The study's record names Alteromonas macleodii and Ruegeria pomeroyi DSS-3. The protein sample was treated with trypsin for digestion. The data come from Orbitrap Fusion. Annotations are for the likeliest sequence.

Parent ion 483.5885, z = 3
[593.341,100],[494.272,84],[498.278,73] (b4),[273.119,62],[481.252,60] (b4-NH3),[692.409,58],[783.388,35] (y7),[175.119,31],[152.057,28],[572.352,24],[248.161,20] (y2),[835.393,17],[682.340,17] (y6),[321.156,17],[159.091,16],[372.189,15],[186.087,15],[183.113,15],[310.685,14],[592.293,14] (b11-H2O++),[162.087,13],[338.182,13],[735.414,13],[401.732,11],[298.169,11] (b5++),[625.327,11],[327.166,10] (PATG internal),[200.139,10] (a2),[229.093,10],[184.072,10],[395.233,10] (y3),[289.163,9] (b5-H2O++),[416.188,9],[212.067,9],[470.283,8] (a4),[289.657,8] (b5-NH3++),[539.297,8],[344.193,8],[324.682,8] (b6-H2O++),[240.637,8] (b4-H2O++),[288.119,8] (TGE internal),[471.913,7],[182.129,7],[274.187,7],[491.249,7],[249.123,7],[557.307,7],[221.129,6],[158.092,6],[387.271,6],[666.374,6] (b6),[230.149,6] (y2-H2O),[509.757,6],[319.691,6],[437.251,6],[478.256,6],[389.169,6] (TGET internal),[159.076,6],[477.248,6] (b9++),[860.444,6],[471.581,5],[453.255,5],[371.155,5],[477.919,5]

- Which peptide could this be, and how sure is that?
  QVRNPATGETFTK
Confidence in the match: secure, 99%

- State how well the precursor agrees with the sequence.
  The m/z should be 483.5879 in theory, so the error is +1.2 ppm.